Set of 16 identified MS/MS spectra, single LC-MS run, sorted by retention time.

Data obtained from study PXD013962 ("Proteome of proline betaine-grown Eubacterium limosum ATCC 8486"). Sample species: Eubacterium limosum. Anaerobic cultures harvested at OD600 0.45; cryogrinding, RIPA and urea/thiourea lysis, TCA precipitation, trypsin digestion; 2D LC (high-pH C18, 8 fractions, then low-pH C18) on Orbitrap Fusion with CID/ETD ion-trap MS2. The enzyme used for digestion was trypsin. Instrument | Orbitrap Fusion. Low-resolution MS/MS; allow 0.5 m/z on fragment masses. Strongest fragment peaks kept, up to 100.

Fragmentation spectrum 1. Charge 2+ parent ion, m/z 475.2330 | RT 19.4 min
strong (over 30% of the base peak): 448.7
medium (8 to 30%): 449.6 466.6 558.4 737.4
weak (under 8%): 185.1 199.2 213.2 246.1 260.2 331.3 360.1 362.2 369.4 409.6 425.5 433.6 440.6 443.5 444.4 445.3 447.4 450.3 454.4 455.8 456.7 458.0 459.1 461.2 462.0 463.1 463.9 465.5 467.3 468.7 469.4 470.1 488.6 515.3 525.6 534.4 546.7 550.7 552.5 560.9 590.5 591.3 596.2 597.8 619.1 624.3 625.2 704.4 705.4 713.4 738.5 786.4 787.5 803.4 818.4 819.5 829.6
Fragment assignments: b(2) at 246.1, p-H2O^2+ at 466.6, y(5) at 590.5, y(5) M+1 at 591.3, y(6) at 704.4, y(6) M+1 at 705.4, y(7) at 818.4, y(7) M+1 at 819.5
Candidates:
* MNNMQALK (probable, 90%)
Modified residues: none | Molecular formula: C38H68N12O12S2 | Theoretical neutral mass: 948.4521 Da | Explained intensity: 12% | Neutral mass: 948.451 Da | Residues whose order the peaks leave open: M4-K8

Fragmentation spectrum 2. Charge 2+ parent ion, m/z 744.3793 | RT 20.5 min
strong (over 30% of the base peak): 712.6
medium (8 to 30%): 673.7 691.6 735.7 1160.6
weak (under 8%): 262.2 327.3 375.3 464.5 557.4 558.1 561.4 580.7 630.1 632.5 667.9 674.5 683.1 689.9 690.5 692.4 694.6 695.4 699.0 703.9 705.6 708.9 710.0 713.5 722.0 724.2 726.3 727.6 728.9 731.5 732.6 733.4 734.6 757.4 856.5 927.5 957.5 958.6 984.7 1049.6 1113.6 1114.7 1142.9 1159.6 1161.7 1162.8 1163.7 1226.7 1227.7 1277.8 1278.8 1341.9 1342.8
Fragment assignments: y(2) at 262.2, p-H2O^2+ at 735.7, b(7) at 757.4, b(8) at 856.5, b(9) at 927.5, y(9) at 957.5, b(12) at 1226.7, b(12) M+1 at 1227.7
Candidates:
* M(ox)AGVRPEVAGEIDK (probable, 90%)
Modified residues: oxidation on M1 | Molecular formula: C62H106N18O22S | Theoretical neutral mass: 1486.7450 Da | Explained intensity: 11% | Source protein: DUF8180 domain-containing protein (B2M23_08430, A0AAC9QTW2) | Neutral mass: 1486.744 Da | Residues whose order the peaks leave open: M1-R5, P6-E7, G10-I12, D13-K14

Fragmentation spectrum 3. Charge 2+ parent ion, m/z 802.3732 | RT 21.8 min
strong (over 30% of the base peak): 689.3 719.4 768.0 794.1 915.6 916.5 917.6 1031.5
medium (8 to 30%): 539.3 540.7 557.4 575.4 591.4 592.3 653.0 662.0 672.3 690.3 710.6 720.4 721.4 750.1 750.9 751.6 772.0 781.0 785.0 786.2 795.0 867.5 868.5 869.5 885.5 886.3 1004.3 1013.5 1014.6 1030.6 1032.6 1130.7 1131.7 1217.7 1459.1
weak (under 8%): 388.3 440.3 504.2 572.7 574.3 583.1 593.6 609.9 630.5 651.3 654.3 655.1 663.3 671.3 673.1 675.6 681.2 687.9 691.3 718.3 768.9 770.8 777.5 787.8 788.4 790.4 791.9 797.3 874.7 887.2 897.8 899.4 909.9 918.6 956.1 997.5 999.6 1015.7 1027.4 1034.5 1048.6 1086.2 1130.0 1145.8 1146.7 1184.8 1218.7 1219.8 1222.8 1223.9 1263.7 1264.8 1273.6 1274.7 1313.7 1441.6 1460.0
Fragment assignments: b(4) at 388.3, b(6)-NH3 at 557.4, y(5) at 591.4, b(7)-H2O at 671.3, b(7)-NH3 at 672.3, b(7) at 689.3, y(7) at 719.4, b(9)-H2O at 867.5, b(9) at 885.5, y(9) at 915.6, b(11) at 1013.5, y(10) at 1030.6
Candidates:
* ANDSSVDPVGAC(cam)VGQK (secure, 99%)
Modified residues: carbamidomethylation on C12 | Molecular formula: C64H106N20O26S | Theoretical neutral mass: 1602.7308 Da | Explained intensity: 19% | Source protein: Transcription termination/antitermination protein NusA (nusA, A0AAC9QXR9) | Neutral mass: 1602.732 Da | Residues whose order the peaks leave open: A1-S4, S5-V6, P8-V9, G10-A11, C12-K16

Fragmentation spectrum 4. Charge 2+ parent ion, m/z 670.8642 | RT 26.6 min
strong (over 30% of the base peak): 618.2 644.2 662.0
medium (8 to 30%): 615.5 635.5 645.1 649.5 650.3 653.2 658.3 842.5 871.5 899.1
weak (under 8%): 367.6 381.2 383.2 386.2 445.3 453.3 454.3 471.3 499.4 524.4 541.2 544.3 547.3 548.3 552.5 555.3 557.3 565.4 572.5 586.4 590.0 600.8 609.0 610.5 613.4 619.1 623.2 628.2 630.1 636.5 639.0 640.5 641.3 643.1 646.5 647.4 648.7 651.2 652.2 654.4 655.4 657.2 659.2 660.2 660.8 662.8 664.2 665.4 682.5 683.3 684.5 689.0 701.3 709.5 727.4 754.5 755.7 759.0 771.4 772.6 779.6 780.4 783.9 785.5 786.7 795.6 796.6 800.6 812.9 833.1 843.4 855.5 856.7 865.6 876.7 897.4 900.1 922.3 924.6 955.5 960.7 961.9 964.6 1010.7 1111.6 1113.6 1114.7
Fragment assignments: y(3) at 381.2, b(5) at 499.4, y(4) at 544.3, p-H2O^2+ at 662.0, y(6) at 771.4, y(6) M+1 at 772.6, y(7) at 842.5, y(8) at 955.5, y(10) at 1113.6, y(10) M+1 at 1114.7
Candidates:
* LNSAIAQVYYAK (probable, 90%)
Modified residues: none | Molecular formula: C62H97N15O18 | Theoretical neutral mass: 1339.7136 Da | Explained intensity: 15% | Neutral mass: 1339.714 Da | Residues whose order the peaks leave open: L1-N2, S3-A4, Q7-V8, Y10-K12

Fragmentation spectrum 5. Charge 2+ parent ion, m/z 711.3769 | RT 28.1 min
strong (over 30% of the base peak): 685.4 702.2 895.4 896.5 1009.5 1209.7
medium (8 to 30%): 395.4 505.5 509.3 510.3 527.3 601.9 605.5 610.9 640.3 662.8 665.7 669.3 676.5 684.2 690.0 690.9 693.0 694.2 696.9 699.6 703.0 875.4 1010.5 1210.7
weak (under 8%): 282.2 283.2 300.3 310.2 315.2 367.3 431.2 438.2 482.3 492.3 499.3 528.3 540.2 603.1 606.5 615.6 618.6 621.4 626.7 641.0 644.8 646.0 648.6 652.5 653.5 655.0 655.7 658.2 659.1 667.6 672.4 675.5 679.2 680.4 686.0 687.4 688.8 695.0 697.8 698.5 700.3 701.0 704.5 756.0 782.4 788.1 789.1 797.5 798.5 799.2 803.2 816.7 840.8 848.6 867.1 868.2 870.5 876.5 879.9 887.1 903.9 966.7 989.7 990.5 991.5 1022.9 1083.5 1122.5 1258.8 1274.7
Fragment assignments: b(3)-H2O at 282.2, b(3) at 300.3, y(2) at 310.2, b(4)-H2O at 395.4, y(3) at 438.2, y(4)-NH3 at 492.3, a(5) at 499.3, y(9)^2+ at 505.5, y(4) or b(5)-H2O at 509.3, b(5) at 527.3, b(5) M+1 at 528.3, y(11)^2+ at 605.5, y(5) at 640.3, p-H2O^2+ at 702.2, b(8) at 782.4, y(7) at 798.5, y(8) at 895.4, y(8) M+1 at 896.5, y(9) at 1009.5, y(9) M+1 at 1010.5, y(10) at 1122.5, y(11) at 1209.7, y(11) M+1 at 1210.7
Candidates:
* IVSINPSAMAQYK (secure, 99%)
Modified residues: none | Molecular formula: C63H104N16O19S | Theoretical neutral mass: 1420.7384 Da | Explained intensity: 47% | Neutral mass: 1420.739 Da | Residues whose order the peaks leave open: I1-V2, S7-A8, M9-A10, Y12-K13

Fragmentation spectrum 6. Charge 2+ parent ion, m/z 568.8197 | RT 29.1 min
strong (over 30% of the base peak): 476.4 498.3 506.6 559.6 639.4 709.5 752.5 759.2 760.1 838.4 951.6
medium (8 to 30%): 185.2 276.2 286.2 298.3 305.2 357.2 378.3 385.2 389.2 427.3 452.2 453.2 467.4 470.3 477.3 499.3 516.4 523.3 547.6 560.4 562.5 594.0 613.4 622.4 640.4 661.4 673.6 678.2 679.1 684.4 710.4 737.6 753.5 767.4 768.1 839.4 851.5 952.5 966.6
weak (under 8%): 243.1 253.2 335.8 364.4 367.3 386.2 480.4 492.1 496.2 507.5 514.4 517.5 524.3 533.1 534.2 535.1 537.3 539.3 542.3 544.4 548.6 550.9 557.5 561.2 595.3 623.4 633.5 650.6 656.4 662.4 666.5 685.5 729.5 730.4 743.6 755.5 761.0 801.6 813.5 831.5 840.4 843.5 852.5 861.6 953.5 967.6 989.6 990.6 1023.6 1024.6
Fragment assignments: y(2) at 276.2, b(3) at 286.2, a(4) at 357.2, b(4)-H2O at 367.3, b(4) at 385.2, b(4) M+1 at 386.2, y(3) at 389.2, a(5) at 470.3, y(4) at 476.4, y(4) M+1 at 477.3, b(5)-H2O at 480.4, b(5) at 498.3, b(5) M+1 at 499.3, p-H2O^2+ at 559.6, y(5) at 639.4, y(5) M+1 at 640.4, b(6) at 661.4, b(6) M+1 at 662.4, y(6) at 752.5, y(6) M+1 at 753.5, b(8)-H2O at 843.5, y(7) at 851.5, y(7) M+1 at 852.5, b(8) at 861.6, y(8) at 966.6, y(8) M+1 at 967.6, y(9) at 1023.6, y(9) M+1 at 1024.6
Candidates:
* IGDVLYSITR (secure, 99%)
Modified residues: none | Molecular formula: C51H85N13O16 | Theoretical neutral mass: 1135.6237 Da | Explained intensity: 44% | Neutral mass: 1135.625 Da | Residues whose order the peaks leave open: T9-R10

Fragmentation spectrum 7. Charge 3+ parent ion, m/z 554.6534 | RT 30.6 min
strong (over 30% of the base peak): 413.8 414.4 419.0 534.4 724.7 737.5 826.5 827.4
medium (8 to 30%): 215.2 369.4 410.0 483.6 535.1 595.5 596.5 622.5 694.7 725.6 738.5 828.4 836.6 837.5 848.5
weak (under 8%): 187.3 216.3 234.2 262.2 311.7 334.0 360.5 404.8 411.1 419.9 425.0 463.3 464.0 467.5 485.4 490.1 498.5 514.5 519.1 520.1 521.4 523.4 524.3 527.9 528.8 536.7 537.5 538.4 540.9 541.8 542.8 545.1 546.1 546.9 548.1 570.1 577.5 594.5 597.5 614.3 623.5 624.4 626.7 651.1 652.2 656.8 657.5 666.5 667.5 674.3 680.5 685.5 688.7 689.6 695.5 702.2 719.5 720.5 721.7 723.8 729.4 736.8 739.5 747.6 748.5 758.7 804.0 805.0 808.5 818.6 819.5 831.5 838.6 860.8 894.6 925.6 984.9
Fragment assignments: a(2) at 187.3, b(2) at 215.2, b(8)^2+ at 369.4, b(9)-H2O^2+ at 410.0, y(8)^2+ at 413.8, b(9)^2+ at 419.0, y(9)^2+ at 463.3, y(5) at 485.4, y(11)^2+ at 534.4, y(12)^2+ at 570.1, b(6) at 595.5, b(6) M+1 at 596.5, b(8)-H2O at 719.5, b(8)-H2O M+1 at 720.5, y(15)^2+ at 724.7, b(8) at 737.5, b(8) M+1 at 738.5, b(9)-H2O at 818.6, b(9)-H2O M+1 at 819.5, y(8) at 826.5, y(8) M+1 at 827.4, b(9) at 836.6, b(9) M+1 at 837.5
Candidates:
* LTPVLAAAVPDEPGALK (secure, 99%)
Modified residues: none | Molecular formula: C76H128N18O23 | Theoretical neutral mass: 1660.9400 Da | Explained intensity: 65% | Source protein: Acetolactate synthase (B2M23_11520, A0A6N3FA18) | Neutral mass: 1660.938 Da | Residues whose order the peaks leave open: L1-T2, P3-L5, P10-E12, P13-K17

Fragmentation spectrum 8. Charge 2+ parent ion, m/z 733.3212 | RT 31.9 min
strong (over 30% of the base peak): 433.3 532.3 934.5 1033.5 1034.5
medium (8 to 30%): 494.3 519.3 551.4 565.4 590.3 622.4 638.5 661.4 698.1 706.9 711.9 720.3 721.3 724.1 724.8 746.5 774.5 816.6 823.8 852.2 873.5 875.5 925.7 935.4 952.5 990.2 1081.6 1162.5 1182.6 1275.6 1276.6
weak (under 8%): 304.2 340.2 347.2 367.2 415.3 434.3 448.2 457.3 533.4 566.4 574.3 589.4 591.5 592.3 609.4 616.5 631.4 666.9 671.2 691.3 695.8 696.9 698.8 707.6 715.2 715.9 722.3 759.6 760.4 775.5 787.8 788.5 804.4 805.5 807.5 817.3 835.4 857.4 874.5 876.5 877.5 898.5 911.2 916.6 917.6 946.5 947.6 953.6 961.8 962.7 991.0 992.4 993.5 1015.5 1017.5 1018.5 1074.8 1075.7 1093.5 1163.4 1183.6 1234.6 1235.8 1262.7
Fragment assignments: y(3) at 304.2, y(4) at 433.3, y(4) M+1 at 434.3, y(5) at 532.3, y(5) M+1 at 533.4, b(6) at 589.4, y(6) at 631.4, b(7) at 720.3, b(7) M+1 at 721.3, y(7) at 746.5, b(8) at 835.4, y(8) at 877.5, b(9) at 934.5, b(9) M+1 at 935.4, y(9) at 992.4, y(9) M+1 at 993.5, b(10)-H2O at 1015.5, b(10) at 1033.5, b(10) M+1 at 1034.5, y(10) at 1093.5, b(11) at 1162.5, b(11) M+1 at 1163.4, b(12) at 1275.6, b(12) M+1 at 1276.6
Candidates:
* GDVTTDMDVVEIDG (secure, 99%)
Modified residues: none | Molecular formula: C59H96N14O27S | Theoretical neutral mass: 1464.6290 Da | Explained intensity: 42% | Source protein: PTS glucose transporter subunit IIA (B2M23_10370, A0AAC9W2Q2) | Neutral mass: 1464.628 Da | Residues whose order the peaks leave open: G1-T4, D13-G14

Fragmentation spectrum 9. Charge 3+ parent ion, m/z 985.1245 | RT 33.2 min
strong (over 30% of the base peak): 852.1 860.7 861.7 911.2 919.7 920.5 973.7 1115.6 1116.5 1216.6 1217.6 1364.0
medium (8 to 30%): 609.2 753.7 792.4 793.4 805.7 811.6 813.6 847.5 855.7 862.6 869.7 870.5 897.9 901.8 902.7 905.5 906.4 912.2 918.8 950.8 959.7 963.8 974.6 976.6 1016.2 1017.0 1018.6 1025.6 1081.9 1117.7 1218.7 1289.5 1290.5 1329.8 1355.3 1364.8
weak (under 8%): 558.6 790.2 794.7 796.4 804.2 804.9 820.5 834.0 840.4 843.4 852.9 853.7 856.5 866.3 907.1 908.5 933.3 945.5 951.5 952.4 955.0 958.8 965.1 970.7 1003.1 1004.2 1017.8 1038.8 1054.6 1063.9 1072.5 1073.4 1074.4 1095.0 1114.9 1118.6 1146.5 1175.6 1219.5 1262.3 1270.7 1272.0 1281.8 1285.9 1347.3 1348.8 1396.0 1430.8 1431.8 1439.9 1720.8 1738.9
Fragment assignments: y(10)^2+ at 609.2, y(6) at 792.4, y(6) M+1 at 793.4, b(8) at 820.5, y(22)^3+ at 847.5, b(16)-H2O^2+ at 860.7, b(16)^2+ at 869.7, y(7) at 905.5, y(7) M+1 at 906.4, b(17)-H2O^2+ at 911.2, b(17)^2+ at 919.7, b(18)-H2O^2+ at 959.7, y(17)^2+ at 1003.1, b(19)-H2O^2+ at 1016.2, y(8) at 1018.6, b(20)^2+ at 1081.9, y(9) at 1115.6, y(9) M+1 at 1116.5, b(11)-NH3 at 1175.6, y(10) at 1216.6, y(10) M+1 at 1217.6, y(22)^2+ at 1270.7, b(23)^2+ at 1289.5, y(11) at 1329.8, y(24)^2+ at 1364.0, y(12) at 1430.8, y(12) M+1 at 1431.8
Candidates:
* QVSVSTSMEKDESDTITPILNWDDDK (probable, 90%)
Modified residues: none | Molecular formula: C124H197N31O50S | Theoretical neutral mass: 2952.3546 Da | Explained intensity: 49% | Source protein: Cell division protein SepF (sepF, A0AAC9QUH1) | Neutral mass: 2952.352 Da | Residues whose order the peaks leave open: Q1-V2, S3-V4, S5-M8, K10-D14, N21-D23, D24-K26

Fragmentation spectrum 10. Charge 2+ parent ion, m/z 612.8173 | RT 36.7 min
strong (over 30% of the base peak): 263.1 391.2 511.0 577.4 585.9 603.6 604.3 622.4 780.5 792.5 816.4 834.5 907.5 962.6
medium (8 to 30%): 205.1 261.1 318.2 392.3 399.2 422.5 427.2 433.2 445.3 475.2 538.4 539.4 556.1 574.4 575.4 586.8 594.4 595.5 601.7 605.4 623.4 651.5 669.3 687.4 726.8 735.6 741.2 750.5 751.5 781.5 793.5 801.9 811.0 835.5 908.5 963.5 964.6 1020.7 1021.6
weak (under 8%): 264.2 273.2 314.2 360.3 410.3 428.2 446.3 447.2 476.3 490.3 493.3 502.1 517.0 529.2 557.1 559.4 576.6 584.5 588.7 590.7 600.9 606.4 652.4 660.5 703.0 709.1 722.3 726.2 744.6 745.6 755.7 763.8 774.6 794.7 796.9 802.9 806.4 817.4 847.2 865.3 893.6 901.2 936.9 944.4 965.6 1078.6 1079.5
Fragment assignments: b(2) at 205.1, y(2) at 261.1, b(3) at 318.2, y(3) at 360.3, b(4) at 433.2, y(4) at 475.2, y(4) M+1 at 476.3, b(5) at 490.3, y(9)^2+ at 511.0, a(6) or y(10)-H2O^2+ at 575.4, y(5) at 622.4, y(5) M+1 at 623.4, y(6) at 735.6, b(7) at 750.5, b(7) M+1 at 751.5, y(7)-H2O at 774.6, y(7) at 792.5, y(7) M+1 at 793.5, y(8) at 907.5, y(8) M+1 at 908.5, y(9) at 1020.7, y(9) M+1 at 1021.6, b(10) at 1078.6
Candidates:
* GFLDGIFDVNK (secure, 99%)
Modified residues: none | Molecular formula: C57H85N13O17 | Theoretical neutral mass: 1223.6186 Da | Explained intensity: 28% | Source protein: Protein translocase subunit SecA (secA, A0ABT5UN56) | Neutral mass: 1223.620 Da | Residues whose order the peaks leave open: G1-F2

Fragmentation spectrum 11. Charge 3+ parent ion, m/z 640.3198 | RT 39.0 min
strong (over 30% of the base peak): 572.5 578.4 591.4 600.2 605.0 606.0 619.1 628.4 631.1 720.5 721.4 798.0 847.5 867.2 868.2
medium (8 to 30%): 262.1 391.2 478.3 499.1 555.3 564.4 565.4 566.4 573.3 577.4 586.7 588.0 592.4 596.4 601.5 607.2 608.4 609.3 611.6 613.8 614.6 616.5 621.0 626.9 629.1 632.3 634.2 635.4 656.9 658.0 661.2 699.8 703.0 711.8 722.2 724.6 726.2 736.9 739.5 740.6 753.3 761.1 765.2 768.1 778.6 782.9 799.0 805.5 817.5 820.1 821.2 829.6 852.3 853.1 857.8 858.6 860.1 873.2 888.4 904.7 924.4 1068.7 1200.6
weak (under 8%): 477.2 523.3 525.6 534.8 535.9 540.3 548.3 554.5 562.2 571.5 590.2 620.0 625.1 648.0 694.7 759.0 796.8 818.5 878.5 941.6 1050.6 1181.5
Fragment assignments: y(2) at 262.1, y(3) at 391.2, y(4) at 478.3, y(5)-NH3 at 590.2, b(11)^2+ at 600.2, y(5) at 607.2, y(5) M+1 at 608.4, b(12)^2+ at 656.9, y(6) at 720.5, b(13)^2+ at 721.4, b(7) at 739.5, b(14)^2+ at 765.2, b(15)^2+ at 829.6, y(15)^2+ at 867.2, b(16)^2+ at 873.2, b(10) at 1068.7
Candidates:
* SVPVQDILDTMIESESR (secure, 99%)
Modified residues: none | Molecular formula: C80H135N21O31S | Theoretical neutral mass: 1917.9354 Da | Explained intensity: 24% | Neutral mass: 1917.938 Da | Residues whose order the peaks leave open: S1-V2, P3-I7, L8-T10

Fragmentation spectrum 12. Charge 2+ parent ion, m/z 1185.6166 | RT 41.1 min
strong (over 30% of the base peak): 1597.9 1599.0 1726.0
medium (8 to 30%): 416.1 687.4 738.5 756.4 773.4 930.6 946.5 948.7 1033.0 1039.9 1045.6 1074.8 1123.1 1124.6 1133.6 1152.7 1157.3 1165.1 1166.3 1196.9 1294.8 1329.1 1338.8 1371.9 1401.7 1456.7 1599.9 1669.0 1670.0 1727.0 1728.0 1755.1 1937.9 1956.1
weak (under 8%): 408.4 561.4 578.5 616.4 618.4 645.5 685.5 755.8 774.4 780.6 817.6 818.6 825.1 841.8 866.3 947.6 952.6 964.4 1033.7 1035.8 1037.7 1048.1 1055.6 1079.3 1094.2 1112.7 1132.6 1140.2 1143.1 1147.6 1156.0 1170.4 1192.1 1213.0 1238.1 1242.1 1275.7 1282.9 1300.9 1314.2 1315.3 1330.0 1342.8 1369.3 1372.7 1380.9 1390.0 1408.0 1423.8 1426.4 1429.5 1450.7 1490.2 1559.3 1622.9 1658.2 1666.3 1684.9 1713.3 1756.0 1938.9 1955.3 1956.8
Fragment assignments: y(6) at 616.4, b(6) at 645.5, y(7) at 687.4, b(8)-NH3 at 756.4, b(8) at 773.4, b(8) M+1 at 774.4, y(9) at 946.5, y(9) M+1 at 947.6, y(21)^2+ at 1079.3, y(12) at 1300.9, y(13) at 1371.9, y(15) at 1597.9, y(15) M+1 at 1599.0, y(16) at 1669.0, y(16) M+1 at 1670.0, y(17) at 1726.0, y(17) M+1 at 1727.0
Candidates:
* NVAC(cam)SIGAPEAQLIQMASLALGR (secure, 99%)
Modified residues: carbamidomethylation on C4 | Molecular formula: C100H172N30O32S2 | Theoretical neutral mass: 2369.2195 Da | Explained intensity: 36% | Source protein: Proline betaine:corrinoid methyltransferase (mtpB, P0DX09) | Neutral mass: 2369.219 Da | Residues whose order the peaks leave open: N1-V2, A3-I6, P9-E10, Q12-I14, Q15-M16, S18-R23

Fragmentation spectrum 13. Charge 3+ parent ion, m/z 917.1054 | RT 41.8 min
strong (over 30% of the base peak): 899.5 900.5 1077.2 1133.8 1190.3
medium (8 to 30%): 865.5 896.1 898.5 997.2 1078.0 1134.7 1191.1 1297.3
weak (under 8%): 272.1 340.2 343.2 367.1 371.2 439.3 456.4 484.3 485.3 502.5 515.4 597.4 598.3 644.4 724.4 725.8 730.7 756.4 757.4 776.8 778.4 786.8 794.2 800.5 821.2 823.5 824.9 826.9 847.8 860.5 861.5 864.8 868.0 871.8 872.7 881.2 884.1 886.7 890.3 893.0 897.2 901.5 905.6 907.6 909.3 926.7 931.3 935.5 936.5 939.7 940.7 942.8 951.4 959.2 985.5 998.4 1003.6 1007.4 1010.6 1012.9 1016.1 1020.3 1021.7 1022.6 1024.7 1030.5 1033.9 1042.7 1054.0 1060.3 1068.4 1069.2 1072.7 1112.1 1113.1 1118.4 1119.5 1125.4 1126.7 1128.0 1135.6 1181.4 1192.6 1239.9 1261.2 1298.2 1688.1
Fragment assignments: b(5) at 484.3, b(6) at 597.4, b(7) at 757.4, y(14)^2+ at 786.8, y(15)^2+ at 860.5, y(23)^3+ at 865.5, b(16)^2+ at 868.0, y(16)^2+ at 896.1, y(24)^3+ at 898.5, y(17)^2+ at 939.7, y(18)^2+ at 997.2, b(19)^2+ at 1003.6, y(19)^2+ at 1077.2, y(20)^2+ at 1133.8, y(21)^2+ at 1190.3, y(22)^2+ at 1239.9, y(23)^2+ at 1297.3
Candidates:
* GVDVLLC(cam)DSAFLDDVDSAIHLSMEK (probable, 90%)
Modified residues: carbamidomethylation on C7 | Molecular formula: C118H189N29O42S2 | Theoretical neutral mass: 2748.2986 Da | Explained intensity: 42% | Neutral mass: 2748.294 Da | Residues whose order the peaks leave open: L12-D16, S17-I19, H20-K25

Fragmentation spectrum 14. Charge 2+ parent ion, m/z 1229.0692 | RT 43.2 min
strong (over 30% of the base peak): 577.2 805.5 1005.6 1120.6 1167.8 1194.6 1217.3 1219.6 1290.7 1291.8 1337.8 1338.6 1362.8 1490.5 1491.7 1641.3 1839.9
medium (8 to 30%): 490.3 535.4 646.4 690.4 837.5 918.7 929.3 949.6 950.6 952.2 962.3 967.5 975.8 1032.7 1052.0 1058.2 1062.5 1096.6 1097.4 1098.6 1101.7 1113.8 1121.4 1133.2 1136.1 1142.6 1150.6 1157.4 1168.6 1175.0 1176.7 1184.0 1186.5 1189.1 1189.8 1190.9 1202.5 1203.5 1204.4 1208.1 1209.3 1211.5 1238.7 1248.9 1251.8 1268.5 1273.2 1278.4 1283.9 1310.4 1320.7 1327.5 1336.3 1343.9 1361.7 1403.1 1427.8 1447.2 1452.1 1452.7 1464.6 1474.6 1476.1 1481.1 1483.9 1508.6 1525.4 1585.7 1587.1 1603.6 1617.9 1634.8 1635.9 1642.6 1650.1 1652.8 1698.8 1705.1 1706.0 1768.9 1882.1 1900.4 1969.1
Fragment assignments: y(4) at 490.3, y(5) at 577.2, y(6) at 690.4, y(7) at 805.5, b(7)-NH3 at 837.5, b(8)-H2O at 949.6, b(8)-H2O M+1 at 950.6, b(8) at 967.5, y(9) at 1005.6, b(9) at 1096.6, b(9) M+1 at 1097.4, y(10) at 1120.6, y(10) M+1 at 1121.4, b(10)-NH3 at 1150.6, b(10) at 1167.8, b(10) M+1 at 1168.6, y(11) at 1219.6, b(11) at 1238.7, y(12) at 1290.7, y(12) M+1 at 1291.8, b(12)-NH3 at 1320.7, b(12) at 1337.8, b(12) M+1 at 1338.6, y(13) at 1361.7, b(13) at 1452.7, b(15)-H2O at 1634.8, b(15)-H2O M+1 at 1635.9, b(15) at 1652.8
Candidates:
* NVNFYDTIEAAVDSIDLSAEDR (secure, 99%)
Modified residues: none | Molecular formula: C105H161N27O41 | Theoretical neutral mass: 2456.1343 Da | Explained intensity: 39% | Neutral mass: 2456.124 Da | Residues whose order the peaks leave open: N1-I8, S14-I15, A19-R22

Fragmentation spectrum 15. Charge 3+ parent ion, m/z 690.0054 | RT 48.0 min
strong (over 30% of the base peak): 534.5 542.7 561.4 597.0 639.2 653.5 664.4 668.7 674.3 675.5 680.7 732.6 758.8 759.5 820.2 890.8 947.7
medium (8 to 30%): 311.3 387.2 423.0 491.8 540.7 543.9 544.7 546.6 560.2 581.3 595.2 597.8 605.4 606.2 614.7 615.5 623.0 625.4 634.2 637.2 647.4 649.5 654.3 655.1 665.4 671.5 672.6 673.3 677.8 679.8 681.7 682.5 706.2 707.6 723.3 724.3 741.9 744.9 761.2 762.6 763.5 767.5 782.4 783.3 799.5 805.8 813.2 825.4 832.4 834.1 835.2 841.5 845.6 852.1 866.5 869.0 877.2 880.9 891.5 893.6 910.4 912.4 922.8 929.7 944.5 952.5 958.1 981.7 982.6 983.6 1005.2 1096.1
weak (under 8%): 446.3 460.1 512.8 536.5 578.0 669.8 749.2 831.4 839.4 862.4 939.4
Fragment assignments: y(3) at 387.2, y(4) at 534.5, b(9)^2+ at 561.4, b(10)^2+ at 597.0, y(5) at 605.4, b(5) at 634.2, b(11)^2+ at 653.5, b(13)^2+ at 732.6, y(7) at 763.5, y(14)^2+ at 782.4, b(15)^2+ at 841.5, y(15)^2+ at 862.4, b(16)^2+ at 890.8, y(9) or b(17)^2+ at 947.7
Candidates:
* IAC(cam)C(cam)EQMEVALASAFVLR (secure, 99%)
Modified residues: carbamidomethylation on C3 and carbamidomethylation on C4 | Molecular formula: C88H146N24O27S3 | Theoretical neutral mass: 2066.9951 Da | Explained intensity: 28% | Neutral mass: 2066.994 Da | Residues whose order the peaks leave open: I1-C3, Q6-V9, A12-S13, L17-R18

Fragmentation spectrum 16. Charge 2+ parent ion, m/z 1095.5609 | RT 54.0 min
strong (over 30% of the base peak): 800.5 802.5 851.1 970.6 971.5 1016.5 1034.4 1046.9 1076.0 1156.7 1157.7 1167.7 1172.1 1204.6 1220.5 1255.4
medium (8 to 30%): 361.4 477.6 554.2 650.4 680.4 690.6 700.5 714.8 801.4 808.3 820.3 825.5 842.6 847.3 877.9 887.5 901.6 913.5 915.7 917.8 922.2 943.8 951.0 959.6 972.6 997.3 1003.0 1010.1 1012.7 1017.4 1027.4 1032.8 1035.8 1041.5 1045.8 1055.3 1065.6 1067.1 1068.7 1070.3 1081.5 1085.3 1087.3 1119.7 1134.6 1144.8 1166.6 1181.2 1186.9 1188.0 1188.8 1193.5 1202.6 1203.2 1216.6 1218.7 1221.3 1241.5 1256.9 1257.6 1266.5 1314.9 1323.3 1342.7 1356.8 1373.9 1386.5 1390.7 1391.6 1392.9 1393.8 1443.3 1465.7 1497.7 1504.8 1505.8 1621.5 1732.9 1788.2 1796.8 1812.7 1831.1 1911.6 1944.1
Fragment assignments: y(3) at 361.4, b(5)-H2O at 554.2, y(7) at 800.5, y(7) M+1 at 801.4, b(7)-NH3 at 847.3, y(8) at 913.5, y(9) at 970.6, y(9) M+1 at 971.5, b(9)-H2O at 1016.5, b(9) at 1034.4, y(10) at 1041.5, y(11) at 1156.7, y(11) M+1 at 1157.7, b(11)-H2O at 1202.6, b(11) at 1220.5, y(12) at 1255.4, b(13) at 1390.7, b(13) M+1 at 1391.6, b(14) at 1504.8, b(14) M+1 at 1505.8, y(16) at 1732.9
Candidates:
* IVNMNYEAVDAGINPDILTK (probable, 90%)
Modified residues: none | Molecular formula: C96H156N24O32S | Theoretical neutral mass: 2189.1038 Da | Explained intensity: 31% | Source protein: Pyruvate:ferredoxin oxidoreductase (nifJ, A0AAC9W427) | Neutral mass: 2189.107 Da | Residues whose order the peaks leave open: I1-M4, N5-A8, P15-I17, L18-K20